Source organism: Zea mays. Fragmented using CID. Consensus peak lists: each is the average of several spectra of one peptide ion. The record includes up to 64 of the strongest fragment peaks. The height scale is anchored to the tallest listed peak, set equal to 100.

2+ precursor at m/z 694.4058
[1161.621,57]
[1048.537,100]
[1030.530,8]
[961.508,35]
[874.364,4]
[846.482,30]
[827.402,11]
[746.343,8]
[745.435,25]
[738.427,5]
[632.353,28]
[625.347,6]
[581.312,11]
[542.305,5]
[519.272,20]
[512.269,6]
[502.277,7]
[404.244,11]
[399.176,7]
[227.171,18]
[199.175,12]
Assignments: 404.24 is y4, 519.27 is y5, 632.35 is y6, 745.44 is y7, 846.48 is y8, 961.51 is y9, 1048.54 is y10, 1161.62 is y11, 581.31 is y11++, 227.17 is b2, 1030.53 is y10-H2O, 625.35 is b6-H2O, 738.43 is b7-H2O, 199.18 is a2
Ranked matches:
#1 LLISDTLLDTVGK	near certain, 99%
Modified residues: none | Elemental formula: C62H110N14O21 | Theoretical neutral mass: 1386.7970 Da